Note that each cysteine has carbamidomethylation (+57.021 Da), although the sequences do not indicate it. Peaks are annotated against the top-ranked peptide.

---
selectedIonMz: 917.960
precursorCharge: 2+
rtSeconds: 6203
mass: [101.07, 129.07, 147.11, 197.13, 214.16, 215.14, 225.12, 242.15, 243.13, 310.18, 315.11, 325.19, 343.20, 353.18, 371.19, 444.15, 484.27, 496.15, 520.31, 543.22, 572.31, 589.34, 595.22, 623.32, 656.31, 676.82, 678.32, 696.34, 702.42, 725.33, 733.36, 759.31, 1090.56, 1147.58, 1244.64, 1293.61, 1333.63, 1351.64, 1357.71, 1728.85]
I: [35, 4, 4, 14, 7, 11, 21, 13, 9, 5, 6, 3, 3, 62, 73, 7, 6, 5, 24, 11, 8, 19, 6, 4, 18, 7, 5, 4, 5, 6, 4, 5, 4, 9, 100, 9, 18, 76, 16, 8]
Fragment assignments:
- 147.11: y1 +K
- 310.18: y2 +Y
- 520.31: y4 +PL
- 1351.64: y11
- 243.13: b2 +EL
- 371.19: b3 +Q
- 484.27: b4 +L
- 1333.63: y11-H2O
- 225.12: b2-H2O
- 353.18: b3-H2O
- 215.14: a2
- 343.20: a3
- 214.16: internal LQ-CO
- 242.15: internal LQ
- 101.07: imm(Q)
Sequences that fit:
- ELQLP[Oxidation]GCEVLCPLYK: 0.35

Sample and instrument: Organism(s): Apis mellifera. Recorded for this sample: material: crude venom. Proteolytic enzyme: trypsin. MS/MS acquired on Q Exactive HF-X.